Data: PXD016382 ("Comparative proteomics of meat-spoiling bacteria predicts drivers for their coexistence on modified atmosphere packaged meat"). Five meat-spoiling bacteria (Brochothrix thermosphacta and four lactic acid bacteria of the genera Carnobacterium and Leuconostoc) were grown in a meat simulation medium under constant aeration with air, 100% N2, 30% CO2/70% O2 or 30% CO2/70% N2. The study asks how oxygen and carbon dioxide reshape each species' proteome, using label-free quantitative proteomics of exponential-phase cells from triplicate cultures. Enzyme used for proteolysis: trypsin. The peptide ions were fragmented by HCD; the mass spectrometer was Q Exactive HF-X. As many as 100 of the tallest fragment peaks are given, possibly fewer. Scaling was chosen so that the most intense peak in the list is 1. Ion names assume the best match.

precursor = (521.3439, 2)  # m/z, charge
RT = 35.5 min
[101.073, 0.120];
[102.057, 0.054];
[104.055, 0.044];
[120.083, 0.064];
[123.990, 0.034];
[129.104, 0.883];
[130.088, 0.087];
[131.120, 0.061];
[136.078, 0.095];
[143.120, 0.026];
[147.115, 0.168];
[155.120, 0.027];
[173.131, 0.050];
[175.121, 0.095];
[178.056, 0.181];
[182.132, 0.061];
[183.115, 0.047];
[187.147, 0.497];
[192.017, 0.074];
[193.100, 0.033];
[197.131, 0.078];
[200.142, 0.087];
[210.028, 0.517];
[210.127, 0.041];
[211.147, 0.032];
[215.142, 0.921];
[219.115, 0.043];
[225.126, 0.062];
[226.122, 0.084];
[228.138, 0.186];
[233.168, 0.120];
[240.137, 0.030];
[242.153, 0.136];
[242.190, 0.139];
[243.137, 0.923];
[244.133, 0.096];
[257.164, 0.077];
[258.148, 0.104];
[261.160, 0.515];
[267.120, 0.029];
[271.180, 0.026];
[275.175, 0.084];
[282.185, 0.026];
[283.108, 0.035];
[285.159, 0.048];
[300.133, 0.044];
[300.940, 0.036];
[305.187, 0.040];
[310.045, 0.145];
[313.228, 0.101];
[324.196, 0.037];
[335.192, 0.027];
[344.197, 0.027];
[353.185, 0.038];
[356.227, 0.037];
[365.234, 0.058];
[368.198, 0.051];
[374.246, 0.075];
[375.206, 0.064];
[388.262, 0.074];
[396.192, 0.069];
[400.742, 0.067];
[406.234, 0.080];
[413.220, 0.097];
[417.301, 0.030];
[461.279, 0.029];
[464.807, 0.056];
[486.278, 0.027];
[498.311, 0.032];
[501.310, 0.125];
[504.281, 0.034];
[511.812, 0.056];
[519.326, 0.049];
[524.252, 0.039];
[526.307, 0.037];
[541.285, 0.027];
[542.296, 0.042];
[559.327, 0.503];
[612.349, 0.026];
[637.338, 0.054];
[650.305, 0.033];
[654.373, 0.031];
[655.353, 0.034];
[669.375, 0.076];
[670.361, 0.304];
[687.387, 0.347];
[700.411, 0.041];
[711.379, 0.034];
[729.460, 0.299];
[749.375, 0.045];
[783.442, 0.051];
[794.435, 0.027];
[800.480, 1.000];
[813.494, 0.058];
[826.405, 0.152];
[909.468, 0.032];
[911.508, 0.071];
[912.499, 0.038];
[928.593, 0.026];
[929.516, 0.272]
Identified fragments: 147.115 [y1 +K], 305.187 [y3 +TG], 406.234 [y4 +T], 519.326 [y5 +I], 729.460 [y7 +PI], 365.234 [y7 2+], 928.593 [y9 +KA], 464.807 [y9 2+], 242.190 [b2 +IK], 313.228 [b3 +A], 129.104 [y1-H2O], 130.088 [y1-NH3], 501.310 [y5-H2O], 356.227 [y7-H2O 2+]
Best hit: IKAPIITTGK
Confidence in the match: high, 99%
Lower-ranked matches: none found
Chemical formula: C48H88N12O13
Explained intensity: 17%
Observed mass: 1040.673 Da
Order not shown by the fragments: P4-I5, T8-G9
Likely interfering peptide: IEIQGNLQK (2+), giving 243.137 [b2], 275.175 [y2], 388.262 [y3], 559.327 [y5], 655.353 [b6], 687.387 [y6], 929.516 [y8]